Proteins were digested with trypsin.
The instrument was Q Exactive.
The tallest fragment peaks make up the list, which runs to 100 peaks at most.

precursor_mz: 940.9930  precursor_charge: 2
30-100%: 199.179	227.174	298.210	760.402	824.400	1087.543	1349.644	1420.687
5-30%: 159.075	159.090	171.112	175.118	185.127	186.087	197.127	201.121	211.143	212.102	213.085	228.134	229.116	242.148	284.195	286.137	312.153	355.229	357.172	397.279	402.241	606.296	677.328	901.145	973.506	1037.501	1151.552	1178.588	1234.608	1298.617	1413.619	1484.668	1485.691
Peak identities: 171.112 (int(AV)), 175.118 (y1), 185.127 (int(LA)), 199.179 (a2), 227.174 (b2), 228.134 (int(NL)), 242.148 (int(AVA)), 284.195 (int(LAV)), 286.137 (int(VAD)), 298.210 (b3), 355.229 (int(LAVA)), 357.172 (int(AVAD)), 397.279 (b4), 402.241 (y3), 606.296 (y5), 677.328 (y6), 760.402 (y7-CH4SO), 824.400 (y7), 973.506 (y9-CH4SO), 1037.501 (y9), 1151.552 (y10), 1298.617 (y11), 1349.644 (y12-CH4SO), 1413.619 (y12), 1420.687 (y13-CH4SO), 1484.668 (y13)
Possible sequences:
1. LLAVADFNNVFAGM[Oxidation]NLR, high, 90%
Mods: oxidation on M14; Formula: C84H133N23O24S; Monoisotopic mass: 1879.9615 Da; Precursor mass error: +5.3 ppm; Explained intensity: 78%